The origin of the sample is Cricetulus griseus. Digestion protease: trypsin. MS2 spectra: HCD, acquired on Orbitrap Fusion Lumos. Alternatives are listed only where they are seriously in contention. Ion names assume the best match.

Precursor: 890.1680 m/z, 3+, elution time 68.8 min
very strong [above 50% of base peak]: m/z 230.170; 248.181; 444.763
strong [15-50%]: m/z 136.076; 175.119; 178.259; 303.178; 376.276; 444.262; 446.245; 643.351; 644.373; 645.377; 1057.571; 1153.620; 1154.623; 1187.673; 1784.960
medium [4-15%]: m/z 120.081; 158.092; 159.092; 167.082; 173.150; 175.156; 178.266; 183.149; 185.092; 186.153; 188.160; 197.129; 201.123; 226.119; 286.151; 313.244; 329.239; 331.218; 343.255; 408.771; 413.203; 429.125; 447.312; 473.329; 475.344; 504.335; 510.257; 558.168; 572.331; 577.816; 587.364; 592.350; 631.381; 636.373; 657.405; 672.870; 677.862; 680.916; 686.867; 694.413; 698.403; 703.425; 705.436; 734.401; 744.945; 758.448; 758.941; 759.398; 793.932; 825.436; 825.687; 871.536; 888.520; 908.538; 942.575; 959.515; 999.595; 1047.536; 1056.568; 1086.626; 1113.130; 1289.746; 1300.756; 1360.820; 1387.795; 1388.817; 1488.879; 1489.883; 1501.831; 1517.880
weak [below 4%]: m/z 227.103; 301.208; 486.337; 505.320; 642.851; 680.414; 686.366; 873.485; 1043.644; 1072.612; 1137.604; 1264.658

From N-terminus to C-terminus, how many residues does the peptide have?
Peptide length = 21 residues.

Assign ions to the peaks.
ion	m/z
y1	175.119
y2	303.178
y5	644.373
y6	759.398
y8	959.515
y9	1056.568
y10	1153.620
y13²⁺	734.401
b1	331.218
b2	446.245
b10²⁺	694.413
b11²⁺	758.448
y1-NH3	158.092
y2-NH3	286.151
y11-NH3	1264.658
b4-NH3	698.403
b6-NH3	908.538
b8-H2O²⁺	592.350
internal PSLD	413.203
internal PPSLD	510.257
Y immonium	136.076
tag ion	230.170

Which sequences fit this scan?
(+229.16)-TDLRPIYISVQPPSLDVLEQR [secure]

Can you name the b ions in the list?
b1, b2, b10 and b11.

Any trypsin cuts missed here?
Missed cleavages: none.

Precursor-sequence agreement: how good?
That is an error of +0.9 ppm, since the calculated m/z is 890.1672.